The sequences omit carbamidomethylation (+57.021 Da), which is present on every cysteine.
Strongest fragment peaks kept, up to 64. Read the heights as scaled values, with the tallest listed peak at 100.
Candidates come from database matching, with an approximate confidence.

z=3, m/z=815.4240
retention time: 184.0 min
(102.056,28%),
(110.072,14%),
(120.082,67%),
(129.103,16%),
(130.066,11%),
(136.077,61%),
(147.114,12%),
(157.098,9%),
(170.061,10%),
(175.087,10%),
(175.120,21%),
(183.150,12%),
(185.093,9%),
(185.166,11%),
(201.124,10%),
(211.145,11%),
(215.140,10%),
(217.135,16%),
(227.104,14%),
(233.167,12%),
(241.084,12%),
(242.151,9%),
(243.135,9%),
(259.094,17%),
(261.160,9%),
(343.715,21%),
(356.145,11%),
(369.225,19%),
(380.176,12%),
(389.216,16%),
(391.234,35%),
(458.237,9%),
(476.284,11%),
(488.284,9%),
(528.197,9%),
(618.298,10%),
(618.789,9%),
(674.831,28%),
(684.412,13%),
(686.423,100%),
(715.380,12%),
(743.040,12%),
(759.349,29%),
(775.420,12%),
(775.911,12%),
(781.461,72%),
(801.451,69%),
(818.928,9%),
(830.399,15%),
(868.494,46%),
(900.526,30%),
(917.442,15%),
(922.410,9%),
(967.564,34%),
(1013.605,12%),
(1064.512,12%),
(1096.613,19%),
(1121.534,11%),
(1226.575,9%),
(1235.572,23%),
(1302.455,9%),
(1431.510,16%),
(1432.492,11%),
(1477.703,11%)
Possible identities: {"DRSVSGLDSFGNLEVSPPVVANGK": "99%"}
Mods: none
Molecular formula: C105H170N30O37
Monoisotopic mass: 2443.2343 Da
Cleavages seen: 15 of 23
Taxon: Homo sapiens
Residues the ladder does not order: D1-V4, S5-L7, P18-V19, A21-G23
Identified fragments:
102.056 E immonium
120.082 F immonium
129.103 y1-H2O
147.114 y1
389.216 y4
391.234 y8++
458.237 b4
488.284 y5
618.298 b12++
674.831 b13++
684.412 y7
715.380 b7
781.461 y8
830.399 b8
868.494 y9
917.442 b9
967.564 y10
1064.512 b10
1096.613 y11
1121.534 b11
1235.572 b12
1477.703 b14

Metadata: The sample was obtained from Homo sapiens. Experimental condition: material: cell line; clinical group: cervical cancer; strain: ME180. The enzyme used for digestion was trypsin. Fragmentation technique: HCD.